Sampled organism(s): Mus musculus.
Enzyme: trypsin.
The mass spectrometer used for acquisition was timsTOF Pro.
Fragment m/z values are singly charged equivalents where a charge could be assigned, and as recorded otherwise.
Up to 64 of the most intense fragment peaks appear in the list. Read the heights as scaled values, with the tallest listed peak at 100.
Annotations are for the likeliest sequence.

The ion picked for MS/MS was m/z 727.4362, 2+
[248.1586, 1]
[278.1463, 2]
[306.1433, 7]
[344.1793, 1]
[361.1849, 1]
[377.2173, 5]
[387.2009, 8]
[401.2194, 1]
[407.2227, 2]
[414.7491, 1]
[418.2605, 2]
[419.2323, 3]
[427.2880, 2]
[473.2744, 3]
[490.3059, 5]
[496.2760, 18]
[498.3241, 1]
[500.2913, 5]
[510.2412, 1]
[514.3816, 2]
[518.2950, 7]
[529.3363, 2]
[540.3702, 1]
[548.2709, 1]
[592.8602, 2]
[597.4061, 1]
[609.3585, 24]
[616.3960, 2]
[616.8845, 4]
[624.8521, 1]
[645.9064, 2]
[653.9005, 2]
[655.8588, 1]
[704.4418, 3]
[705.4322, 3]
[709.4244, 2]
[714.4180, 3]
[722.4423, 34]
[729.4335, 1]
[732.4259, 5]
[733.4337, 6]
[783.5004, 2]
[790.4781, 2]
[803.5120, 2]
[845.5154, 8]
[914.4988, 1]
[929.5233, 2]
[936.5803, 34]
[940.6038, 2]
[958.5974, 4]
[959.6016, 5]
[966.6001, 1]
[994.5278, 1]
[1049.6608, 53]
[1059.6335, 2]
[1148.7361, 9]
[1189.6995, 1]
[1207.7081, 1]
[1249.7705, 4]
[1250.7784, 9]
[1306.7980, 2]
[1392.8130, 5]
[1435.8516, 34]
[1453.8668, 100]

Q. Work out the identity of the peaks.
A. {"248.1586": "y2", "496.2760": "y4", "609.3585": "y5", "722.4423": "y6", "936.5803": "y7", "1049.6608": "y8", "1148.7361": "y9", "1249.7705": "y10", "1306.7980": "y11", "653.9005": "y11++", "306.1433": "b3", "518.2950": "b5", "732.4259": "b6", "845.5154": "b7", "958.5974": "b8", "1059.6335": "b9", "377.2173": "y3-H2O", "704.4418": "y6-H2O", "616.3960": "y10-H2O++", "616.8845": "y10-NH3++", "387.2009": "b4-H2O", "500.2913": "b5-H2O", "714.4180": "b6-H2O", "414.7491": "b7-NH3++", "1189.6995": "b10-NH3", "278.1463": "a3", "1453.8668": "precursor", "427.2880": "int. VLK[+86.0368]", "540.3702": "int. VLK[+86.0368]I"}

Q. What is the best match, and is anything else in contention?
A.
1) FGTVLK[+86.0368]IITFTK - fairly confident

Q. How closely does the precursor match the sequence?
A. The error is -0.9 ppm, given a calculated m/z of 727.4369.

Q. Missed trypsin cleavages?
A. None present.

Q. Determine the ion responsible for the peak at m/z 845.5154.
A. The m/z 845.5154 peak is b7, meaning the first 7 residues (FGTVLKI), charge 1+.